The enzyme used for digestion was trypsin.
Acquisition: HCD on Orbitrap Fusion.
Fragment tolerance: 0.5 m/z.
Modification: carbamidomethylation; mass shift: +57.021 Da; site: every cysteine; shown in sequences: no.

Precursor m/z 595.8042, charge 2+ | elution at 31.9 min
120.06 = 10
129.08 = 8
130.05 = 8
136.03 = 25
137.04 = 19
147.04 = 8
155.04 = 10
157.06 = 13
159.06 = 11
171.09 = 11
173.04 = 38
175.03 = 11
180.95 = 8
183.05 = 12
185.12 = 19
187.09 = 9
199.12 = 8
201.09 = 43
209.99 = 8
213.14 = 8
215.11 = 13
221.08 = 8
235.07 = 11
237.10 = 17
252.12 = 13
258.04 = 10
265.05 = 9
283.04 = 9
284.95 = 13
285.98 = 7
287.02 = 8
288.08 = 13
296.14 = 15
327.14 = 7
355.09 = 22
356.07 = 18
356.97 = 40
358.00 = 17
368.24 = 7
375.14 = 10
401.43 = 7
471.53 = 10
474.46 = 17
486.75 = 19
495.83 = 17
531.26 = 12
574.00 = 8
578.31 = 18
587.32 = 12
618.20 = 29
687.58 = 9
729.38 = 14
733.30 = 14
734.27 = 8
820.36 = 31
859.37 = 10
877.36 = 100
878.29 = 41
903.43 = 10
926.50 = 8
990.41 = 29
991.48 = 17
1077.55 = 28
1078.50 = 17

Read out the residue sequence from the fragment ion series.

The precursor m/z of 595.8042 at charge 2+ translates to a neutral mass of 1189.594 Da.

y-ion ladder, read starting at the C-terminus, from H2O plus a proton (19.018):
y1 175.03: +156.01 = R
y3 375.14: +200.11 = maybe A + E, or L/I + S, or T + V; order not shown
y ion 531.26: +156.12 = maybe R, or G + V; order not shown
y ion 618.20: +86.94 = S
y ion 733.30: +115.10 = D
y ion 820.36: +87.06 = S
y ion 877.36: +57.00 = G
y ion 990.41: +113.05 = L/I
y ion 1077.55: +87.14 = S
Remaining mass between the last y ion and MH+: 113.05 = L/I

Partial sequence: LSLGSDS<gap 156.12><gap 200.11>R. Leu and Ile weigh the same, so both are written L.

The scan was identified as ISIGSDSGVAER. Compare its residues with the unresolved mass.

Gap 156.12 -> GV (156.090)
Gap 200.11 -> AE (200.080)
Total: 1189.594 Da calculated, 1189.594 Da from the precursor.

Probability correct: 0.99
Assigned peaks:
- y9, 877.36
- b2, 201.09
- y9 13C, 878.29
- a2, 173.04
- y8, 820.36
- y6, 618.20
- y10, 990.41
- y11, 1077.55
- y11 13C, 1078.50
- y10^2, 495.83
- y10 13C, 991.48
- b3-H2O, 296.14
- y7, 733.30
- y1-H2O, 157.06
- b2-H2O, 183.05
- y5, 531.26
- y1, 175.03
- y9-H2O or a10, 859.37
- y3, 375.14
- y7 13C, 734.27